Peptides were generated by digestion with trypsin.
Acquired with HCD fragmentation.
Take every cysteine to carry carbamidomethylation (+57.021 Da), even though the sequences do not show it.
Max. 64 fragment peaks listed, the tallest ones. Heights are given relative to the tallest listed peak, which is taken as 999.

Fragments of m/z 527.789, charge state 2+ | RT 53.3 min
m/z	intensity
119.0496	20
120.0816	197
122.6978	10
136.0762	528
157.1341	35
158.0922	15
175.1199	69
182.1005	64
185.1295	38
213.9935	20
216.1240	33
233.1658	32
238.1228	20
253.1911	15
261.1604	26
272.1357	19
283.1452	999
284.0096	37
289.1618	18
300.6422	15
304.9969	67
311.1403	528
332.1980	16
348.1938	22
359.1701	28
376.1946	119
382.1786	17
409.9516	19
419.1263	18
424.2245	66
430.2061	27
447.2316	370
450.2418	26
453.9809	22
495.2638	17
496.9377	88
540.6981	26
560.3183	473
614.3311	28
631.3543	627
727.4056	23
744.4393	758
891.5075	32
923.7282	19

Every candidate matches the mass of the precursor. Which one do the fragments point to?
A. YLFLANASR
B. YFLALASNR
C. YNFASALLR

B
Matched b and y ions per candidate: 5 for A, 11 for B and 2 for C.

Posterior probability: 99%
Matched peaks:
m/z 175.1199: y_1
m/z 289.1618: y_2
m/z 376.1946: y_3
m/z 447.2316: y_4
m/z 560.3183: y_5
m/z 631.3543: y_6
m/z 744.4393: y_7
m/z 891.5075: y_8
m/z 311.1403: b_2
m/z 424.2245: b_3
m/z 495.2638: b_4
m/z 158.0922: y_1-NH3
m/z 272.1357: y_2-NH3
m/z 359.1701: y_3-NH3
m/z 430.2061: y_4-NH3
m/z 614.3311: y_6-NH3
m/z 727.4056: y_7-NH3
m/z 283.1452: a_2
m/z 157.1341: int LA-CO
m/z 185.1295: int LA
m/z 233.1658: int FL-CO
m/z 261.1604: int FL
m/z 332.1980: int FLA
m/z 120.0816: imm. F
m/z 136.0762: imm. Y